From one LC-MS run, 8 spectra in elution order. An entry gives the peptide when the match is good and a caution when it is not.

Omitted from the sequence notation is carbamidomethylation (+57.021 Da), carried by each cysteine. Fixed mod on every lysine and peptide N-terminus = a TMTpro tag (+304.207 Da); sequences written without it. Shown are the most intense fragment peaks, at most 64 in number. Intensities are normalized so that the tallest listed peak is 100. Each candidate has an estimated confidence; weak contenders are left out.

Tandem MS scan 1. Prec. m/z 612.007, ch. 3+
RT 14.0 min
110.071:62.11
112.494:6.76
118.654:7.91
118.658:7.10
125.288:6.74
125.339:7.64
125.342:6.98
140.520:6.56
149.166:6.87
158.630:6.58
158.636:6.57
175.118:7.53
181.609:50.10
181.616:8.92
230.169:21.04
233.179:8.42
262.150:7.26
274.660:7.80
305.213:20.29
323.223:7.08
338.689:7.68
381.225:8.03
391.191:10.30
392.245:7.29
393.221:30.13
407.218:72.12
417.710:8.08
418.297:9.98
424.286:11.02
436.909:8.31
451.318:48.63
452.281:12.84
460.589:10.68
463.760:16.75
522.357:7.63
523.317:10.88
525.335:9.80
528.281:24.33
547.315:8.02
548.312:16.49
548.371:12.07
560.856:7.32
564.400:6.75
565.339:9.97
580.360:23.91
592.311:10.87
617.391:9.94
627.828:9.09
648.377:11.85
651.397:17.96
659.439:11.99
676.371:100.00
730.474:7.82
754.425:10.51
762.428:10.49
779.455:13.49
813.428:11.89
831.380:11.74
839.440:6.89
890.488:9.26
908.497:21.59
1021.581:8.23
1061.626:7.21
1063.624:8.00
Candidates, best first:
1. GWQHLEQAEK (prob. 99%)
PTMs: only the fixed ones; Organism: Homo sapiens; Stretches of unproven order: G1-W2
Fragment assignments:
110.071:62.11 imm. H
112.494:6.76 ?
118.654:7.91 ?
118.658:7.10 ?
125.288:6.74 ?
125.339:7.64 ?
125.342:6.98 ?
140.520:6.56 ?
149.166:6.87 ?
158.630:6.58 ?
158.636:6.57 ?
175.118:7.53 ?
181.609:50.10 ?
181.616:8.92 ?
230.169:21.04 ?
233.179:8.42 ?
262.150:7.26 ?
274.660:7.80 ?
305.213:20.29 whole tag
323.223:7.08 ?
338.689:7.68 ?
381.225:8.03 y4-H2O++
391.191:10.30 ?
392.245:7.29 ?
393.221:30.13 ?
407.218:72.12 b4++
417.710:8.08 ?
418.297:9.98 ?
424.286:11.02 ?
436.909:8.31 ?
451.318:48.63 y1
452.281:12.84 ?
460.589:10.68 ?
463.760:16.75 b5++
522.357:7.63 ?
523.317:10.88 ?
525.335:9.80 ?
528.281:24.33 b6++
547.315:8.02 ?
548.312:16.49 b2
548.371:12.07 ?
560.856:7.32 ?
564.400:6.75 ?
565.339:9.97 ?
580.360:23.91 y2
592.311:10.87 b7++
617.391:9.94 ?
627.828:9.09 b8++
648.377:11.85 a3
651.397:17.96 y3
659.439:11.99 ?
676.371:100.00 b3
730.474:7.82 ?
754.425:10.51 ?
762.428:10.49 y4-NH3
779.455:13.49 y4
813.428:11.89 b4
831.380:11.74 ?
839.440:6.89 ?
890.488:9.26 y5-H2O
908.497:21.59 y5
1021.581:8.23 y6
1061.626:7.21 ?
1063.624:8.00 ?

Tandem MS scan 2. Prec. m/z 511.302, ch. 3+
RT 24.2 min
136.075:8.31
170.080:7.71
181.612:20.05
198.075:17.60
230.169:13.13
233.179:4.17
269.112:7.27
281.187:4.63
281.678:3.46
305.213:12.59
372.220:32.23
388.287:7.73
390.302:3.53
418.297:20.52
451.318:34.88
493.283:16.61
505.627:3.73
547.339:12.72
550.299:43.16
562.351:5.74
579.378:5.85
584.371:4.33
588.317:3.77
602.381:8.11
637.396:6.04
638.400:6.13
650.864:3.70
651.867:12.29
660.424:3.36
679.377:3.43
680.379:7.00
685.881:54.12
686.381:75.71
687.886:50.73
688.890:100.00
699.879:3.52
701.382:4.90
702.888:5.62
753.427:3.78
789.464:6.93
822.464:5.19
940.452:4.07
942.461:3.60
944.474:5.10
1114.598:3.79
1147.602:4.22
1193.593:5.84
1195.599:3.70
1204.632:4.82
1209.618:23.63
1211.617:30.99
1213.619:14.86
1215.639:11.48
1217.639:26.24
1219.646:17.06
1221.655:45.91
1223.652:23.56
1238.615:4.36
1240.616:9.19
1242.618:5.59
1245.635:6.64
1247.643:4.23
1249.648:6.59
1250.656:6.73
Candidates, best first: none found

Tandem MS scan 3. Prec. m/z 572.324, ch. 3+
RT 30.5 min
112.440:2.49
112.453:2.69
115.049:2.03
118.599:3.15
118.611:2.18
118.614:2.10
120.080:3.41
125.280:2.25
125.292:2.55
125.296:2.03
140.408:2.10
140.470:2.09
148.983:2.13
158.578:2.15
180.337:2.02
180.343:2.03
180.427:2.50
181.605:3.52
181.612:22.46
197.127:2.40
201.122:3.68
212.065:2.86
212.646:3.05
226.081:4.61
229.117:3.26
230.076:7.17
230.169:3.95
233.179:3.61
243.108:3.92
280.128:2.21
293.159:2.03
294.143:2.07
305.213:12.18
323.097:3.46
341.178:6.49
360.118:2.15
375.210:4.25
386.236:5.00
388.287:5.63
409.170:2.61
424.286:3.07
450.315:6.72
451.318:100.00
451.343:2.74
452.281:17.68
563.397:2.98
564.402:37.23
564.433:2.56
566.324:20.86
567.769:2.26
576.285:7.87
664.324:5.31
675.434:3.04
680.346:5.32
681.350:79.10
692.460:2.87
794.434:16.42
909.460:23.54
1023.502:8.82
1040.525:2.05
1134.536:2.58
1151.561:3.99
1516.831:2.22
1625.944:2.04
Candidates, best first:
1. FNDLDNQIK (prob. 99%)
PTMs: only the fixed ones; Organism: Homo sapiens; Stretches of unproven order: none
Fragment assignments:
112.440:2.49 ?
112.453:2.69 ?
115.049:2.03 ?
118.599:3.15 ?
118.611:2.18 ?
118.614:2.10 ?
120.080:3.41 imm. F
125.280:2.25 ?
125.292:2.55 ?
125.296:2.03 ?
140.408:2.10 ?
140.470:2.09 ?
148.983:2.13 ?
158.578:2.15 ?
180.337:2.02 ?
180.343:2.03 ?
180.427:2.50 ?
181.605:3.52 ?
181.612:22.46 ?
197.127:2.40 ?
201.122:3.68 internal DL-CO
212.065:2.86 ?
212.646:3.05 ?
226.081:4.61 ?
229.117:3.26 internal DL
230.076:7.17 internal ND
230.169:3.95 ?
233.179:3.61 ?
243.108:3.92 internal NQ
280.128:2.21 ?
293.159:2.03 ?
294.143:2.07 ?
305.213:12.18 whole tag
323.097:3.46 ?
341.178:6.49 ?
360.118:2.15 ?
375.210:4.25 ?
386.236:5.00 ?
388.287:5.63 ?
409.170:2.61 ?
424.286:3.07 a1
450.315:6.72 ?
451.318:100.00 y1
451.343:2.74 ?
452.281:17.68 b1
563.397:2.98 ?
564.402:37.23 y2
564.433:2.56 ?
566.324:20.86 b2
567.769:2.26 ?
576.285:7.87 ?
664.324:5.31 b3-NH3
675.434:3.04 y3-NH3
680.346:5.32 ?
681.350:79.10 b3
692.460:2.87 y3
794.434:16.42 b4
909.460:23.54 b5
1023.502:8.82 b6
1040.525:2.05 ?
1134.536:2.58 b7-NH3
1151.561:3.99 b7
1516.831:2.22 ?
1625.944:2.04 ?

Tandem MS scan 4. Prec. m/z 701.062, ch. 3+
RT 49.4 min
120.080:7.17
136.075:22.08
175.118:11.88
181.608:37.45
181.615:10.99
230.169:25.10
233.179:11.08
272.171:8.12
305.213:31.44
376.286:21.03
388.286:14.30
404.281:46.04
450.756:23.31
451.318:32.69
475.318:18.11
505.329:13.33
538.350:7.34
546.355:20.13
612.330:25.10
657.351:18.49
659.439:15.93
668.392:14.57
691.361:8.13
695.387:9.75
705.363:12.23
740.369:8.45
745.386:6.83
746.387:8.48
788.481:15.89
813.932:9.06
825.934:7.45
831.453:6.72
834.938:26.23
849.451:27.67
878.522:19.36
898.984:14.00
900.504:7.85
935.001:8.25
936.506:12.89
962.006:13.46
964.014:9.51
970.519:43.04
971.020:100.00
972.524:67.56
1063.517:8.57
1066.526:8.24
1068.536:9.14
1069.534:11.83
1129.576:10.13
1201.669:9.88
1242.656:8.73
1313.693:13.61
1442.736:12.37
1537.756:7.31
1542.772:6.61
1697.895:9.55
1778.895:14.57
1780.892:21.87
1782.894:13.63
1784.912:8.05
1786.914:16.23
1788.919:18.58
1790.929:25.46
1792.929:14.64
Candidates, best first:
1. VAAIEALNDGELQK and a sodium ion in place of a proton (+21.982 Da), position not fixed by the fragments (prob. 90%)
Fragment assignments:
120.080:7.17 ?
136.075:22.08 ?
175.118:11.88 ?
181.608:37.45 ?
181.615:10.99 ?
230.169:25.10 ?
233.179:11.08 ?
272.171:8.12 ?
305.213:31.44 whole tag
376.286:21.03 a1
388.286:14.30 ?
404.281:46.04 b1
450.756:23.31 y5++
451.318:32.69 y1
475.318:18.11 b2
505.329:13.33 ?
538.350:7.34 ?
546.355:20.13 b3
612.330:25.10 ?
657.351:18.49 y9++
659.439:15.93 b4
668.392:14.57 ?
691.361:8.13 ?
695.387:9.75 precursor-NH3+++
705.363:12.23 ?
740.369:8.45 ?
745.386:6.83 ?
746.387:8.48 ?
788.481:15.89 b5
813.932:9.06 y12++
825.934:7.45 ?
831.453:6.72 ?
834.938:26.23 ?
849.451:27.67 y13++
878.522:19.36 ?
898.984:14.00 ?
900.504:7.85 y5
935.001:8.25 ?
936.506:12.89 ?
962.006:13.46 ?
964.014:9.51 ?
970.519:43.04 ?
971.020:100.00 ?
972.524:67.56 ?
1063.517:8.57 ?
1066.526:8.24 ?
1068.536:9.14 ?
1069.534:11.83 ?
1129.576:10.13 y7
1201.669:9.88 b9
1242.656:8.73 y8
1313.693:13.61 y9
1442.736:12.37 y10
1537.756:7.31 ?
1542.772:6.61 ?
1697.895:9.55 y13
1778.895:14.57 ?
1780.892:21.87 ?
1782.894:13.63 ?
1784.912:8.05 ?
1786.914:16.23 ?
1788.919:18.58 ?
1790.929:25.46 ?
1792.929:14.64 ?

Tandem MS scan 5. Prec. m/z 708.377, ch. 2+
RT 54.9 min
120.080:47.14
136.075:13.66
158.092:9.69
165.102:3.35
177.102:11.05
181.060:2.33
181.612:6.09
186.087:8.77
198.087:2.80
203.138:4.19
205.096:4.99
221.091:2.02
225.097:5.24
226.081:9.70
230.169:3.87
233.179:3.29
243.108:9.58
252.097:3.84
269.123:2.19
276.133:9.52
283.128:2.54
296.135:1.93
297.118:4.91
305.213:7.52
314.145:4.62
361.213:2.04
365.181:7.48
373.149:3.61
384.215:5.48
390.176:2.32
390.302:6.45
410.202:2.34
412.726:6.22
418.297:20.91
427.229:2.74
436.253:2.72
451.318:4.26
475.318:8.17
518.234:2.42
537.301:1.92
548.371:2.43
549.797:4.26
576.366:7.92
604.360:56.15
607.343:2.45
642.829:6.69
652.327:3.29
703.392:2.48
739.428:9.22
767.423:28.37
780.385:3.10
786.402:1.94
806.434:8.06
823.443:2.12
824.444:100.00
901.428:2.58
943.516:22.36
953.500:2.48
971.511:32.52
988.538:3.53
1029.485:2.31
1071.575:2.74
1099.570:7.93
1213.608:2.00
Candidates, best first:
1. LGEYGFQNAL (prob. 99%)
PTMs: only the fixed ones; Organism: Bos taurus; Stretches of unproven order: A9-L10
Fragment assignments:
120.080:47.14 imm. F
136.075:13.66 imm. Y
158.092:9.69 internal NA-CO
165.102:3.35 ?
177.102:11.05 internal GF-CO
181.060:2.33 ?
181.612:6.09 ?
186.087:8.77 internal NA
198.087:2.80 ?
203.138:4.19 y2
205.096:4.99 internal GF
221.091:2.02 internal YG
225.097:5.24 ?
226.081:9.70 ?
230.169:3.87 ?
233.179:3.29 ?
243.108:9.58 internal QN
252.097:3.84 ?
269.123:2.19 ?
276.133:9.52 internal FQ
283.128:2.54 ?
296.135:1.93 ?
297.118:4.91 ?
305.213:7.52 whole tag
314.145:4.62 internal QNA
361.213:2.04 ?
365.181:7.48 ?
373.149:3.61 ?
384.215:5.48 ?
390.176:2.32 internal FQN
390.302:6.45 a1
410.202:2.34 ?
412.726:6.22 ?
418.297:20.91 b1
427.229:2.74 y4-H2O
436.253:2.72 ?
451.318:4.26 ?
475.318:8.17 b2
518.234:2.42 ?
537.301:1.92 ?
548.371:2.43 ?
549.797:4.26 ?
576.366:7.92 a3
604.360:56.15 b3
607.343:2.45 ?
642.829:6.69 ?
652.327:3.29 ?
703.392:2.48 ?
739.428:9.22 a4
767.423:28.37 b4
780.385:3.10 ?
786.402:1.94 ?
806.434:8.06 b5-H2O
823.443:2.12 ?
824.444:100.00 b5
901.428:2.58 ?
943.516:22.36 a6
953.500:2.48 b6-H2O
971.511:32.52 b6
988.538:3.53 ?
1029.485:2.31 ?
1071.575:2.74 a7
1099.570:7.93 b7
1213.608:2.00 b8

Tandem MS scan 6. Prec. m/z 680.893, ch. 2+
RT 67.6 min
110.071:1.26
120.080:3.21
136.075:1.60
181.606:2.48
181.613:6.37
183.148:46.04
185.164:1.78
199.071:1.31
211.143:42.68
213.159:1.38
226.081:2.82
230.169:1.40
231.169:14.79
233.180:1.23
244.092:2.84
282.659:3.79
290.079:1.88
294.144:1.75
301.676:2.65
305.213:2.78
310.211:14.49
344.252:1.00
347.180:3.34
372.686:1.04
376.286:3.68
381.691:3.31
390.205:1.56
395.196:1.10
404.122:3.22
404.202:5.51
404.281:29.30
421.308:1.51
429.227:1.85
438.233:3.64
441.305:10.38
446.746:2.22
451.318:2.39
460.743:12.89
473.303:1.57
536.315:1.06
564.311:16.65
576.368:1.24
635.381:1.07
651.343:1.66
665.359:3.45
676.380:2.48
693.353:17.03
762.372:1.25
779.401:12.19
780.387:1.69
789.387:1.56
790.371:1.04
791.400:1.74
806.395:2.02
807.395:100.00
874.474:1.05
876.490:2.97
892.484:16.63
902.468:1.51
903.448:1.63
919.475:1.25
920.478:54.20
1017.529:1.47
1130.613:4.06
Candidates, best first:
1. VCENIPIVL (prob. 99%)
PTMs: only the fixed ones; Organism: Homo sapiens; Stretches of unproven order: V8-L9
Fragment assignments:
110.071:1.26 ?
120.080:3.21 ?
136.075:1.60 ?
181.606:2.48 ?
181.613:6.37 ?
183.148:46.04 internal IP-CO
185.164:1.78 ?
199.071:1.31 ?
211.143:42.68 internal IP
213.159:1.38 y2-H2O
226.081:2.82 internal EN-H2O
230.169:1.40 ?
231.169:14.79 y2
233.180:1.23 ?
244.092:2.84 internal EN
282.659:3.79 ?
290.079:1.88 internal CE
294.144:1.75 ?
301.676:2.65 ?
305.213:2.78 whole tag
310.211:14.49 internal PIV
344.252:1.00 y3
347.180:3.34 ?
372.686:1.04 ?
376.286:3.68 a1
381.691:3.31 ?
390.205:1.56 ?
395.196:1.10 ?
404.122:3.22 internal CEN
404.202:5.51 ?
404.281:29.30 b1
421.308:1.51 ?
429.227:1.85 ?
438.233:3.64 ?
441.305:10.38 y4
446.746:2.22 ?
451.318:2.39 ?
460.743:12.89 ?
473.303:1.57 ?
536.315:1.06 a2
564.311:16.65 b2
576.368:1.24 ?
635.381:1.07 ?
651.343:1.66 ?
665.359:3.45 a3
676.380:2.48 ?
693.353:17.03 b3
762.372:1.25 ?
779.401:12.19 a4
780.387:1.69 ?
789.387:1.56 b4-H2O
790.371:1.04 b4-NH3
791.400:1.74 ?
806.395:2.02 ?
807.395:100.00 b4
874.474:1.05 ?
876.490:2.97 ?
892.484:16.63 a5
902.468:1.51 b5-H2O
903.448:1.63 b5-NH3
919.475:1.25 ?
920.478:54.20 b5
1017.529:1.47 b6
1130.613:4.06 b7

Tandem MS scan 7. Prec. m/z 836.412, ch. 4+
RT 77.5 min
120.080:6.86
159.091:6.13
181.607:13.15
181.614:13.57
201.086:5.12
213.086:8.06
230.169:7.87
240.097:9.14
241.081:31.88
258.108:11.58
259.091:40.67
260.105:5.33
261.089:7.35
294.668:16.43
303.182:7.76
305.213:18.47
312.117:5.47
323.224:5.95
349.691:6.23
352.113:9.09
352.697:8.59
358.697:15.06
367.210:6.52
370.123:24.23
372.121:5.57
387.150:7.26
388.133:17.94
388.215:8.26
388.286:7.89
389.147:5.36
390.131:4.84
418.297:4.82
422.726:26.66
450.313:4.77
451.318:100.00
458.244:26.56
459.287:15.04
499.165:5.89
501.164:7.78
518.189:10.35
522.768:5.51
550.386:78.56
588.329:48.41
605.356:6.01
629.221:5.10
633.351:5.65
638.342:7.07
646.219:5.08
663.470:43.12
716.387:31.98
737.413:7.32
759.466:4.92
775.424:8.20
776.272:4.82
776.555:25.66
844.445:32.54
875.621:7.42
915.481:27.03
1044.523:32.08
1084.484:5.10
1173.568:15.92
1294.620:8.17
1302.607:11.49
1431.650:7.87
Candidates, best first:
1. PGEQQAEEEEEEEMQEEMVLLVK at M+1 (prob. 99%)
PTMs: only the fixed ones; Organism: Homo sapiens; Stretches of unproven order: P1-G2, E11-M18
Fragment assignments:
120.080:6.86 ?
159.091:6.13 ?
181.607:13.15 ?
181.614:13.57 ?
201.086:5.12 internal AE
213.086:8.06 ?
230.169:7.87 ?
240.097:9.14 internal EQ-H2O
241.081:31.88 internal EE-H2O
258.108:11.58 internal EQ
259.091:40.67 internal EE
260.105:5.33 internal MQ
261.089:7.35 internal EM
294.668:16.43 ?
303.182:7.76 ?
305.213:18.47 whole tag
312.117:5.47 ?
323.224:5.95 ?
349.691:6.23 ?
352.113:9.09 ?
352.697:8.59 ?
358.697:15.06 ?
367.210:6.52 ?
370.123:24.23 internal EEE-H2O
372.121:5.57 internal EEM-H2O
387.150:7.26 internal QEE
388.133:17.94 internal EEE
388.215:8.26 ?
388.286:7.89 ?
389.147:5.36 internal EMQ
390.131:4.84 internal EEM
418.297:4.82 ?
422.726:26.66 ?
450.313:4.77 ?
451.318:100.00 y1
458.244:26.56 ?
459.287:15.04 b2
499.165:5.89 ?
501.164:7.78 ?
518.189:10.35 internal EEMQ
522.768:5.51 ?
550.386:78.56 y2
588.329:48.41 b3
605.356:6.01 ?
629.221:5.10 ?
633.351:5.65 ?
638.342:7.07 ?
646.219:5.08 ?
663.470:43.12 y3
716.387:31.98 b4
737.413:7.32 ?
759.466:4.92 ?
775.424:8.20 ?
776.272:4.82 ?
776.555:25.66 y4
844.445:32.54 b5
875.621:7.42 y5
915.481:27.03 b6
1044.523:32.08 b7
1084.484:5.10 ?
1173.568:15.92 b8
1294.620:8.17 ?
1302.607:11.49 b9
1431.650:7.87 b10

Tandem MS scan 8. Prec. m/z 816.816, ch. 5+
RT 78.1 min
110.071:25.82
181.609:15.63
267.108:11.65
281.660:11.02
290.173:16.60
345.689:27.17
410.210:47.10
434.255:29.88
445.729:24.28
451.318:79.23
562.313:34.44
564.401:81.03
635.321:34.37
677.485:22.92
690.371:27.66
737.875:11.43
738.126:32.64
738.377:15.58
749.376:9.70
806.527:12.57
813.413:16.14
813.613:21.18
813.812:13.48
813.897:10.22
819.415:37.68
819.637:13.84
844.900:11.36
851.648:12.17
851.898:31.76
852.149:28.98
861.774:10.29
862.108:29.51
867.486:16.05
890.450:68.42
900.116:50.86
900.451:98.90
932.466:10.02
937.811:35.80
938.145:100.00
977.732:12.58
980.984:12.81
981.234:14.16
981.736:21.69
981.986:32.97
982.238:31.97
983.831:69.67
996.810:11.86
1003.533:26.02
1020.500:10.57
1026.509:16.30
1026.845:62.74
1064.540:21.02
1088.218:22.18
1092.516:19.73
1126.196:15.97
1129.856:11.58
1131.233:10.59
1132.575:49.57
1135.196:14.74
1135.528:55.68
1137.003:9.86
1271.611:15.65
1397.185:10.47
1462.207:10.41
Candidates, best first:
1. EQQEAIEHIDEVQNEIDRLNEQASEEILK with a sodium ion in place of a proton (+21.982 Da) (unlocalised) (prob. 90%)
Organism: Homo sapiens
Fragment assignments:
110.071:25.82 imm. H
181.609:15.63 ?
267.108:11.65 ?
281.660:11.02 ?
290.173:16.60 ?
345.689:27.17 ?
410.210:47.10 ?
434.255:29.88 b1
445.729:24.28 ?
451.318:79.23 y1
562.313:34.44 b2
564.401:81.03 y2
635.321:34.37 b8++
677.485:22.92 y3
690.371:27.66 b3
737.875:11.43 ?
738.126:32.64 ?
738.377:15.58 ?
749.376:9.70 b10++
806.527:12.57 y4
813.413:16.14 precursor-NH3^5
813.613:21.18 precursor-NH3^5 isotope
813.812:13.48 precursor-NH3^5 2nd isotope
813.897:10.22 b11++
819.415:37.68 b4
819.637:13.84 ?
844.900:11.36 ?
851.648:12.17 ?
851.898:31.76 ?
852.149:28.98 ?
861.774:10.29 y19+++
862.108:29.51 y19+++ isotope
867.486:16.05 y12++
890.450:68.42 b5
900.116:50.86 y20+++
900.451:98.90 y20+++ isotope
932.466:10.02 ?
937.811:35.80 y21+++
938.145:100.00 y21+++ isotope
977.732:12.58 ?
980.984:12.81 ?
981.234:14.16 ?
981.736:21.69 ?
981.986:32.97 ?
982.238:31.97 ?
983.831:69.67 ?
996.810:11.86 ?
1003.533:26.02 b6
1020.500:10.57 ?
1026.509:16.30 y23+++
1026.845:62.74 ?
1064.540:21.02 ?
1088.218:22.18 ?
1092.516:19.73 ?
1126.196:15.97 ?
1129.856:11.58 ?
1131.233:10.59 ?
1132.575:49.57 b7
1135.196:14.74 b26+++
1135.528:55.68 b26+++ isotope
1137.003:9.86 ?
1271.611:15.65 ?
1397.185:10.47 ?
1462.207:10.41 ?

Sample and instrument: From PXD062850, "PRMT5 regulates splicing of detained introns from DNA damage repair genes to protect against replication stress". Biological source: Homo sapiens. Urea lysis, reduction and alkylation, chloroform-methanol precipitation, LysC/trypsin digestion, TMT labelling, basic pH reversed-phase fractionation (96 concatenated to 24, 12 analysed), LC-MS/MS on Orbitrap Eclipse. Conditions of this sample: material: Merkel cell carcinoma cells. Digestion was done with trypsin. The mass spectrometer used was Orbitrap Eclipse, with HCD as the fragmentation method.